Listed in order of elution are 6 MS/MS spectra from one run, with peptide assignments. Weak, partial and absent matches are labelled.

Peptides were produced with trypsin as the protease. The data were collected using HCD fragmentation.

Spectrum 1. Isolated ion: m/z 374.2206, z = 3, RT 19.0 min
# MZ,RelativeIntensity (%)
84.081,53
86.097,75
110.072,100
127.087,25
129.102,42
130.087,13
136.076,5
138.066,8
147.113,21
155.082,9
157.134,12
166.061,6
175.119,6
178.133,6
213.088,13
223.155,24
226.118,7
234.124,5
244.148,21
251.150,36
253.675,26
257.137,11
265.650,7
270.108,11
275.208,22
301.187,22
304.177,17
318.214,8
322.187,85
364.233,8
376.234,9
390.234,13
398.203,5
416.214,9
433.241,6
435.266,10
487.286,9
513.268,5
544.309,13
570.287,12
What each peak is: -
Candidates: unassigned

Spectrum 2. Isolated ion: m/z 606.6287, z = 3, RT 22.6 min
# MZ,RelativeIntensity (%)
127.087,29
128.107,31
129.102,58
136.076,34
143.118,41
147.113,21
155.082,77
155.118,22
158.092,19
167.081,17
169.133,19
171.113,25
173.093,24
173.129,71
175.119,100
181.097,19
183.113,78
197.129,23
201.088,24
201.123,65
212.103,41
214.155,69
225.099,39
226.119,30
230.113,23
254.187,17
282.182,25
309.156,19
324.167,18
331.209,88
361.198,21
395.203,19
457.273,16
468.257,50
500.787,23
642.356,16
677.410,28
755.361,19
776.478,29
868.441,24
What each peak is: -
Candidates: unidentified

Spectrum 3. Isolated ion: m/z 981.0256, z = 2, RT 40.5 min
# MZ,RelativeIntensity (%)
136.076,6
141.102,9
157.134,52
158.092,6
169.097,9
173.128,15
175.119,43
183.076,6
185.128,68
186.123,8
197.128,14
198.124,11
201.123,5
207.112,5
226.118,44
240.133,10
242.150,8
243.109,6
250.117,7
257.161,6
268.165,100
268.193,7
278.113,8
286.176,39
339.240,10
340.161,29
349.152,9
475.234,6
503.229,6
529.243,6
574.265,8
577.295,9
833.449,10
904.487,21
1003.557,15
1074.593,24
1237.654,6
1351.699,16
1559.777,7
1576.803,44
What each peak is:
* 136.076 = imm Y
* 157.134 = a2
* 158.092 = y1-NH3
* 173.128 = int(TV-CO)
* 175.119 = y1
* 185.128 = b2
* 197.128 = int(VP)
* 198.124 = int(PQ-CO)
* 201.123 = int(TV)
* 226.118 = int(PQ)
* 242.150 = int(AVA)
* 243.109 = int(QN)
* 250.117 = int(NY-CO)
* 257.161 = int(AK[+57.0215])
* 268.165 = b3-H2O
* 278.113 = int(NY)
* 286.176 = b3
* 340.161 = int(PQN)
* 349.152 = int(NYA)
* 503.229 = int(PQNY)
* 574.265 = int(PQNYA)
* 577.295 = y5
* 833.449 = y7
* 904.487 = y8
* 1003.557 = y9
* 1074.593 = y10
* 1237.654 = y11
* 1351.699 = y12
* 1559.777 = y14-NH3
* 1576.803 = y14
Candidates:
#1 ALTVPQNYAVAAK[+57.0215]SLSDR, 70%

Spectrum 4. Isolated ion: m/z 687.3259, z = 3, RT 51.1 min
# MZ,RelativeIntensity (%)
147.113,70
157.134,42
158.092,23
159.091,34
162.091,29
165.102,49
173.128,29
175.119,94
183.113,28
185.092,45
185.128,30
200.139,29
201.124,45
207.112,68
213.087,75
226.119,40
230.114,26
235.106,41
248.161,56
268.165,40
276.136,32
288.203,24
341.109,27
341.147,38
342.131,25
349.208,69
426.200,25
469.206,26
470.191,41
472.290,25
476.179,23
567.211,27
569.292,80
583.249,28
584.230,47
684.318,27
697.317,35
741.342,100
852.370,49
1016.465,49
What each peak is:
* 147.113 = y1
* 207.112 = a2
* 235.106 = b2
* 248.161 = y2
* 341.147 = int(PDQ)
* 349.208 = y3
* 426.200 = y8-H2O 2+
* 469.206 = int(PDQQ)
* 569.292 = y5
* 584.230 = int(PDQQN[+0.9840])
* 684.318 = y6
* 697.317 = int(PDQQN[+0.9840]L)
* 741.342 = y7
* 852.370 = y8-NH3
* 1016.465 = y9
Candidates:
#1 FSPDQQN[+0.9840]LIFQGDGYTTK, 40%
#2 FSPDQQ[+0.9840]NLIFQGDGYTTK, 25%
#3 FSPDQ[+0.9840]QNLIFQGDGYTTK, 20%
Localization is not certain.

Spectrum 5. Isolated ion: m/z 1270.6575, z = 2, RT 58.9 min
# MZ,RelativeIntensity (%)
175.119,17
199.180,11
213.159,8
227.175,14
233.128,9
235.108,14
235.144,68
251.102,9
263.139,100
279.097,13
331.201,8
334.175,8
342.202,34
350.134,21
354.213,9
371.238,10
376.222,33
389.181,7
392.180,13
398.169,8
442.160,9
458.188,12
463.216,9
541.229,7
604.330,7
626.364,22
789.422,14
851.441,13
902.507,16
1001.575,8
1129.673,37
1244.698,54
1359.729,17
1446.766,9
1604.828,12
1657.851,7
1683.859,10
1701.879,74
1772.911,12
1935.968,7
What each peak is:
* 175.119 = y1
* 199.180 = int(LL-CO)
* 213.159 = int(VL)
* 227.175 = int(LL)
* 235.108 = int(YA)
* 235.144 = a2
* 251.102 = int(DY-CO)
* 263.139 = b2
* 279.097 = int(DY)
* 334.175 = int(LYG)
* 342.202 = int(LLD)
* 350.134 = int(DYA)
* 354.213 = y3-NH3
* 371.238 = y3
* 376.222 = b3
* 389.181 = int(YAPG)
* 392.180 = int(LDY)
* 458.188 = int(PGTSN[+0.9840])
* 463.216 = int(LDYA)
* 604.330 = b5
* 626.364 = y6
* 789.422 = y7
* 851.441 = y16 2+
* 902.507 = y8
* 1001.575 = y9
* 1129.673 = y10
* 1244.698 = y11
* 1359.729 = y12
* 1446.766 = y13
* 1604.828 = y15
* 1683.859 = y16-H2O
* 1701.879 = y16
* 1772.911 = y17
* 1935.968 = y18
Candidates:
#1 YVLLDYAPGTSN[+0.9840]DKVLYGPTPVR at M+1, 90%
Intensity explained: 94%
Residues the ladder does not order: Y1-V2, L4-D5, G9-T10, G18-T20, P21-V22

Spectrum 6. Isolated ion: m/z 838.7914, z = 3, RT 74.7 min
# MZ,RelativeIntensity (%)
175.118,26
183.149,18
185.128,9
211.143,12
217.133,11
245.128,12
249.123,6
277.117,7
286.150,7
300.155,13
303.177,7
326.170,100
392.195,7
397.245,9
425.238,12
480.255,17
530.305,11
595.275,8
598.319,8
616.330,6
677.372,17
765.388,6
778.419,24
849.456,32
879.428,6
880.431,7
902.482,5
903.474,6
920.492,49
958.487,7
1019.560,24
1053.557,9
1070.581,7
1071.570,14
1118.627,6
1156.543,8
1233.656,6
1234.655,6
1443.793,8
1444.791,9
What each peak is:
* 175.118 = y1
* 183.149 = int(LP-CO)
* 185.128 = b2
* 211.143 = int(LP)
* 249.123 = int(TF)
* 286.150 = y2-NH3
* 303.177 = y2
* 326.170 = int(N[+0.9840]LP)
* 425.238 = int(PLDV)
* 530.305 = y4
* 598.319 = b7-H2O
* 616.330 = b7
* 677.372 = y5
* 778.419 = y6
* 849.456 = y7
* 902.482 = y8-H2O
* 903.474 = y8-NH3
* 920.492 = y8
* 958.487 = b10
* 1019.560 = y9
* 1053.557 = b11-H2O
* 1071.570 = b11
* 1118.627 = y10
* 1233.656 = y11
* 1234.655 = y11 13C
* 1443.793 = y13
* 1444.791 = y13 13C
Candidates:
#1 LAGTSSVINN[+0.9840]LPLDVVAATFNLQR, 60%
#2 LAGTSSVIN[+0.9840]NLPLDVVAATFNLQR, 35%
Localization is not certain.